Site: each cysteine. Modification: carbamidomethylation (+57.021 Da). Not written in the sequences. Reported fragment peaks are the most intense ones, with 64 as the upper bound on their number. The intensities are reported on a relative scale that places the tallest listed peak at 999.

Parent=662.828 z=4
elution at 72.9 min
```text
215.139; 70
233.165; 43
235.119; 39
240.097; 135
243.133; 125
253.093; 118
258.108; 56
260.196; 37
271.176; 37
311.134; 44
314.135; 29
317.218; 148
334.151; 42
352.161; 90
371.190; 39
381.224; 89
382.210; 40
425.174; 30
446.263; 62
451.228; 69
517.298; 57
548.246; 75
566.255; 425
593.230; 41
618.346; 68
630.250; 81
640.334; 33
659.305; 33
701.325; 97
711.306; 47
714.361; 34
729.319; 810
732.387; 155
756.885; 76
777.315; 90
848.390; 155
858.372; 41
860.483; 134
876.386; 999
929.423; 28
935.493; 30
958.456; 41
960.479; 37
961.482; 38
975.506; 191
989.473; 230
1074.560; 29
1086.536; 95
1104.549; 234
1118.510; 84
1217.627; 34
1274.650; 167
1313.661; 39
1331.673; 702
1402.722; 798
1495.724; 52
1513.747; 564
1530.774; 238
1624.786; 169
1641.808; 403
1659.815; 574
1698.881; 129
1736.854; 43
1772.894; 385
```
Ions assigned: [(260.196, "y2+"), (317.218, "y3+"), (446.263, "y4+"), (517.298, "y5+"), (618.346, "y6+"), (732.387, "y7+"), (860.483, "y8+"), (975.506, "y9+"), (1104.549, "y10+"), (1217.627, "y11+"), (1274.650, "y12+"), (1331.673, "y13+"), (1402.722, "y14+"), (1530.774, "y15+"), (1659.815, "y16+"), (1772.894, "y17+"), (960.479, "y18++"), (253.093, "b2+"), (352.161, "b3+"), (451.228, "b4+"), (566.255, "b5+"), (729.319, "b6+"), (876.386, "b7+"), (989.473, "b8+"), (1118.510, "b9+"), (659.305, "b11++"), (1086.536, "y10-H2O+"), (1313.661, "y13-H2O+"), (1513.747, "y15-NH3+"), (756.885, "y15-H2O++"), (1641.808, "y16-H2O+"), (334.151, "b3-H2O+"), (548.246, "b5-H2O+"), (711.306, "b6-H2O+"), (858.372, "b7-H2O+"), (701.325, "a6+"), (848.390, "a7+"), (961.482, "a8+"), (215.139, "internal LE-CO"), (240.097, "internal EQ-H2O"), (243.133, "internal LE"), (258.108, "internal EQ"), (371.190, "internal LEQ")]
Proposed sequence: HDVVDYFLEQAGGLEDKNTAEGLK
ID confidence: 0.99
Modifications: none
Matched intensity: 89%
Bond coverage: 21 of 23
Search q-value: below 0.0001
Source protein: Uncharacterized protein (SMACR_03195, A0A8S9A3F4)
Taxon: Sordaria macrospora
Order not fixed by the main ion series: H1-D2, L23-K24

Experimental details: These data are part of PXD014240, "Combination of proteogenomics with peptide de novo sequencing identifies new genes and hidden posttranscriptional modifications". Biological source: Sordaria macrospora. Sample conditions: strain: R19027 (wild type); genotype: wild type; genome: PRJNA391581; material: mycelium; time: 7 days; medium: BMM liquid medium; method: trypsin digestion, pH 8. The digesting enzyme was trypsin.